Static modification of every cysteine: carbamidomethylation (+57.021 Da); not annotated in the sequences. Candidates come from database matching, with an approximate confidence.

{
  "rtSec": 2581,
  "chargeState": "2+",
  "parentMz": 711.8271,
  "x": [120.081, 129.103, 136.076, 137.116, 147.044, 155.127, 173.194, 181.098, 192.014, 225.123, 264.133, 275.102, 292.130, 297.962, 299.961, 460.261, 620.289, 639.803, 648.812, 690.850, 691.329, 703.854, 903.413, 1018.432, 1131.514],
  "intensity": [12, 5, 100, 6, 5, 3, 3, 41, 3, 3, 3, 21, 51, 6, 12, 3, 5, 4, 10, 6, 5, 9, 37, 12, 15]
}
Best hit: YQIDPDACFSAK(+8.01) (confident)
Elemental formula: C56[13C]6H91N13[15N]2O21S
Calculated mass: 1421.6377 Da
Error: +1.4 ppm
Matched intensity: 72%
Bonds covered: 7 of 11
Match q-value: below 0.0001
Protein: Non-selective voltage-gated ion channel VDAC1 (VDAC1, P21796)
Protein positions: 225-236
Peak identities: 155.13 y1, 460.26 y4, 620.29 y5, 691.33 y6, 903.41 y8, 1018.43 y9, 1131.51 y10, 292.13 b2, 137.12 y1-H2O, 275.10 b2-NH3, 264.13 a2, 120.08 F immonium, 136.08 Y immonium

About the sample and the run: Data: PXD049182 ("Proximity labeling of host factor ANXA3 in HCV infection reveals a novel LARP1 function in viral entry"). The study looks for host proteins near annexin A3 (ANXA3) in hepatitis C virus-infected hepatoma cells, using BioID2 proximity labeling with SILAC quantification. ANXA3-BioID2 or BioID2-only cells, HCV-infected or uninfected, were biotin-labeled. Cleaved with trypsin. The fragmentation method was HCD, and the measurements were made on Q Exactive.